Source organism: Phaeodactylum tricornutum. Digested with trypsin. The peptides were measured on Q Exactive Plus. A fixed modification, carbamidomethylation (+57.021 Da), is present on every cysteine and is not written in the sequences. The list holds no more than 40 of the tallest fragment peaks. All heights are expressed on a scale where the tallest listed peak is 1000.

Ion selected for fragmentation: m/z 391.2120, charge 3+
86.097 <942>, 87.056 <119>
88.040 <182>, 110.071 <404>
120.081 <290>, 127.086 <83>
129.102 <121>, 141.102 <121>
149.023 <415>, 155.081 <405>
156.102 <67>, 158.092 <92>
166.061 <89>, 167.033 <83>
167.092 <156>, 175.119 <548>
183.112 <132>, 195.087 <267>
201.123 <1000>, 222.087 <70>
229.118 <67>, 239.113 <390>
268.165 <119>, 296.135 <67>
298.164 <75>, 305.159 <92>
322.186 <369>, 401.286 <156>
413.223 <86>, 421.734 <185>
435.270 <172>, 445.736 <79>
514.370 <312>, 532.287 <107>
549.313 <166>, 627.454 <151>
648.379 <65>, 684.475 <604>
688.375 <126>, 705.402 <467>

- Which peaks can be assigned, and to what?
  immonium L/I 86.097; immonium N 87.056; a1 88.040; immonium H 110.071; immonium F 120.081; y1-NH3 158.092; int(HG-CO) 167.092; y1 175.119; int(HG) 195.087; a2 201.123; b2 229.118; int(TH) 239.113; int(THG) 296.135; y2-NH3 305.159; y2 322.186; y7-NH3²⁺ 413.223; y7²⁺ 421.734; y3 435.270; y4-NH3 532.287; y4 549.313; y5 648.379; y6-NH3 688.375; y6 705.402

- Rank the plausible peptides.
  - DLTHGVNLFR (99%)

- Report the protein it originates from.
  aspartyl aminopeptidase (PHATRDRAFT_27719, B7G0H5), residues 487 to 496.

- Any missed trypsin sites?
  It has none.